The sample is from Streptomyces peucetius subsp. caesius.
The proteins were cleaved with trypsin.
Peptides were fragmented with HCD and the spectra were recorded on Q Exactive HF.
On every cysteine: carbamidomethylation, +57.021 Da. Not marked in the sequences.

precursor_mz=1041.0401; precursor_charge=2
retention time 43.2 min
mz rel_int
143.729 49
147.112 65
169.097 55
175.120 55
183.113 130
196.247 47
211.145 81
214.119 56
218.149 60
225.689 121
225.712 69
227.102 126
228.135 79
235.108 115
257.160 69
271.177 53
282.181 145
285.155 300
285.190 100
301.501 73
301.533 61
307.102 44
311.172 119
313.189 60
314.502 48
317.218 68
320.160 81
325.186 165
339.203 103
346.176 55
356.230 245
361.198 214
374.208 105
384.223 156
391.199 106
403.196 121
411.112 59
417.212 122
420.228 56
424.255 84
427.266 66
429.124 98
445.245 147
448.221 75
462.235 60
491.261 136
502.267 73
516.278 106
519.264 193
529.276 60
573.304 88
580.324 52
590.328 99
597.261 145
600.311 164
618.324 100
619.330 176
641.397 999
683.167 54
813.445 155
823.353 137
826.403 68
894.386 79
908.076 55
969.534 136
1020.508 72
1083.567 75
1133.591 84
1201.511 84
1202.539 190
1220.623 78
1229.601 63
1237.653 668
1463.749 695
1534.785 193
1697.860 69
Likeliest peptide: AGVGVYAPEPGNGVGDPVQVAK
Reliability: 99%
PTMs: none
Elemental formula: C92H145N25O30
Calculated mass: 2080.0589 Da
Error: +3.2 ppm
Share of listed intensity explained: 58%
Cleavages seen: 12 of 21
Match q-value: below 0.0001
Protein: Signal recognition particle protein (ffh, A0ABY6IG31)
Residues: 154-175
Taxon: Streptomyces peucetius
Order taken from the database: A1-V3, P8-E9, P10-N12, G13-V14, G15-D16, P17-Q19
What each peak is:
| m/z | ion |
|---|---|
| 641.397 | y6 |
| 1463.749 | y15 |
| 1237.653 | y13 |
| 285.155 | b4 |
| 356.230 | a5 |
| 1534.785 | y16 |
| 619.330 | y13^2 |
| 325.186 | PVQ internal |
| 600.311 | b7-H2O |
| 384.223 | b5 |
| 813.445 | y8 |
| 969.534 | y10 |
| 227.102 | PE internal |
| 235.108 | YA internal |
| 391.199 | GVYA internal |
| 618.324 | b7 |
| 590.328 | a7 |
| 424.255 | PVQV internal |
| 320.160 | GVY internal |
| 228.135 | b3 |
| 1220.623 | y13-NH3 |
| 1697.860 | y17 |
| 257.160 | a4 |
| 317.218 | y3 |
| 826.403 | b9-H2O |
| 427.266 | y4-H2O |
| 147.112 | y1 |
| 313.189 | GVGV internal |
| 529.276 | b6-H2O |
| 218.149 | y2 |
| 214.119 | GVG internal |
| 169.097 | AP internal |